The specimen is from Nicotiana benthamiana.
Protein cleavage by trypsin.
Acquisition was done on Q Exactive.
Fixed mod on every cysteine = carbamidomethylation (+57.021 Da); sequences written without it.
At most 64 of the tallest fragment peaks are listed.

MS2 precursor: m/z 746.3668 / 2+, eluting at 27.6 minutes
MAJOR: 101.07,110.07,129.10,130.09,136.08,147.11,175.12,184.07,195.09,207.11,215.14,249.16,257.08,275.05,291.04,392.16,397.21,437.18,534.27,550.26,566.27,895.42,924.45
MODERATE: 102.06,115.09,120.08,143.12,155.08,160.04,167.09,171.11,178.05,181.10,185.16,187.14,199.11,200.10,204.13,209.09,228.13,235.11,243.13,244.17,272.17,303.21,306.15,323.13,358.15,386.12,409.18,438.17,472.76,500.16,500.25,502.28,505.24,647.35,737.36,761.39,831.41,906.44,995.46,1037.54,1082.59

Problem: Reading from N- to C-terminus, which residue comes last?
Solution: Residue: lysine (K).

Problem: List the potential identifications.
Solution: EPNNLYNLHSYK (99%)

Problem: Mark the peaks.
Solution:
- y(1)+, 147.11
- y(3)+, 397.21
- y(4)+, 534.27
- y(5)+, 647.35
- y(6)+, 761.39
- y(7)+, 924.45
- y(8)+, 1037.54
- y(1)-H2O+, 129.10
- y(1)-NH3+, 130.09
- y(7)-H2O+, 906.44
- b(2)-H2O+, 209.09
- b(3)-H2O+, 323.13
- b(4)-H2O+, 437.18
- b(4)-NH3+, 438.17
- b(5)-H2O+, 550.26
- a(1)+, 102.06
- a(2)+, 199.11
- p-H2O++, 737.36
- internal NNLY, 505.24
- H immonium, 110.07
- Y immonium, 136.08

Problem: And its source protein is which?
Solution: 60S ribosomal protein L28-1-like (LOC104231253, A0A1U7WYY1, Nicotiana sylvestris), residues 36 to 47; the same sequence is also encoded elsewhere (other genes: 6).

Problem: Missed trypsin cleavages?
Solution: Zero missed sites.